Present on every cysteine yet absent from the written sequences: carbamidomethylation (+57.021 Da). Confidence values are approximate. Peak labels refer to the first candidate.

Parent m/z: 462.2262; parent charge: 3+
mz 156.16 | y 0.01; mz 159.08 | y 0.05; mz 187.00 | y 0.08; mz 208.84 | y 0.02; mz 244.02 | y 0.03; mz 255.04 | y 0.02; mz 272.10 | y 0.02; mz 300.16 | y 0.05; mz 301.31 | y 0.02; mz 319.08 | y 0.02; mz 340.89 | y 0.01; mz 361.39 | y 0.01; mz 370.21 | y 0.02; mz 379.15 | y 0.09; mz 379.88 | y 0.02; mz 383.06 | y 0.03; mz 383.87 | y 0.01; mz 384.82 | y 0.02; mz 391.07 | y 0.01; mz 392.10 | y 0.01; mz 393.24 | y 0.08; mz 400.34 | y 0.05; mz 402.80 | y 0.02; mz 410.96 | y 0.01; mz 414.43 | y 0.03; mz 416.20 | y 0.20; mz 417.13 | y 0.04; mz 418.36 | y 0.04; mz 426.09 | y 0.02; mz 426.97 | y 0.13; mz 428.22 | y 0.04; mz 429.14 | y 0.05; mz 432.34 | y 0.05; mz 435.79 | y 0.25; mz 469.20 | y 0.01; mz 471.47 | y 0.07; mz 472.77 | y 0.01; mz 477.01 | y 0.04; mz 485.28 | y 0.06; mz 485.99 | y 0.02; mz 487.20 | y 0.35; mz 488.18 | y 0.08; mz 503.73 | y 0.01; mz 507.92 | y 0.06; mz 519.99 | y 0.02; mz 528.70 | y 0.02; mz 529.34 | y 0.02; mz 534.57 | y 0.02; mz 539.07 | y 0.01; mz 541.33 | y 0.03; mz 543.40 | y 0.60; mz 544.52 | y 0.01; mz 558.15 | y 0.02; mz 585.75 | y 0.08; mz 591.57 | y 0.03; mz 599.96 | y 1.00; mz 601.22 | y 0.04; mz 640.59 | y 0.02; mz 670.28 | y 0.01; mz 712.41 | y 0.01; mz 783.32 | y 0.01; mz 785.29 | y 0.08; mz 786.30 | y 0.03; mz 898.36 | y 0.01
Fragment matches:
- a2, 159.08
- b2, 187.00
- y4^2+, 244.02
- b3, 300.16
- b7^2+, 393.24
- y3, 416.20
- y3 isotope, 417.13
- b9^2+, 485.28
- y4, 487.20
- y4 isotope, 488.18
- y9^2+, 543.40
- y10^2+, 599.96
- b7, 785.29
- b7 isotope, 786.30
Putative IDs:
1. DALAHNYLAPYH: 99%
Modifications: none; Molecular formula: C64H89N17O18; Error: -0.3 ppm; Bond coverage: 5 of 11; Protein match: Mitogen-activated protein kinase sty1 (sty1, Q09892); Position in protein: 292-303; Species: Schizosaccharomyces pombe; Precursor neutral mass: 1383.657 Da; Residues whose order the peaks leave open: D1-A2, A4-Y7, P10-H12

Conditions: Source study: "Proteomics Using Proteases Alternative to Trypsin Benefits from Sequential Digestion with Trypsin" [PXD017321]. The sample material stems from Schizosaccharomyces pombe OY26. Mass spectrometer: LTQ Orbitrap Elite. Fragmentation method: CID. MS2 resolution: low (0.5 m/z tolerance).